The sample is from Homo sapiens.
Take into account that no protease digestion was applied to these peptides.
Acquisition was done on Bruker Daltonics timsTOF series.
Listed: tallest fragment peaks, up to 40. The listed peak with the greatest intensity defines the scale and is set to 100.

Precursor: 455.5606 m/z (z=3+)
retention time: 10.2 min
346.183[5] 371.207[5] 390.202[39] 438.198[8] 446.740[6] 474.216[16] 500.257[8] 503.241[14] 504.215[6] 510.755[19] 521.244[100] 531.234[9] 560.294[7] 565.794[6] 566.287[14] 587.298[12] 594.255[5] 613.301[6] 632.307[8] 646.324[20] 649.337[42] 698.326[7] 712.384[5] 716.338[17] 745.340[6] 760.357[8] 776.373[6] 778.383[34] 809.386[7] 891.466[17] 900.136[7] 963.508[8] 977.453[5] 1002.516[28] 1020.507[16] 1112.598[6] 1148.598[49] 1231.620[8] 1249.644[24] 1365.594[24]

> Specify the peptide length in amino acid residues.
It has 11 residues.

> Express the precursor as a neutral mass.
Using (m/z − 1.00728) × 3, the mass is 1363.660 Da.

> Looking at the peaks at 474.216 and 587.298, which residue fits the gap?
Spacing 113.082 -> leucine or isoleucine (L/I), residue mass 113.084.

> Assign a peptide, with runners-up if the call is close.
1. DTKELEKMTNR (confidence 0.99)

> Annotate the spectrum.
521.244: y4+
1148.598: y9+
649.337: y5+
390.202: y3+
778.383: y6+
1249.644: y10+
510.755: y8++
891.466: y7+
716.338: b6+
1020.507: y8+
474.216: b4+
566.287: y9-NH3++
503.241: y4-H2O+
587.298: b5+
1231.620: y10-H2O+
632.307: y5-NH3+
698.326: b6-H2O+
565.794: y9-H2O++
504.215: y4-NH3+

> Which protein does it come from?
Structural maintenance of chromosomes protein 3 (SMC3, Q9UQE7), residues 918 to 928.

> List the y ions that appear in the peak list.
y3, y4, y5, y6, y7, y8, y9 and y10.

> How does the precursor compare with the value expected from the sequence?
Expected m/z 455.5661; deviation -12.1 ppm.

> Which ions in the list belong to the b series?
b4, b5 and b6.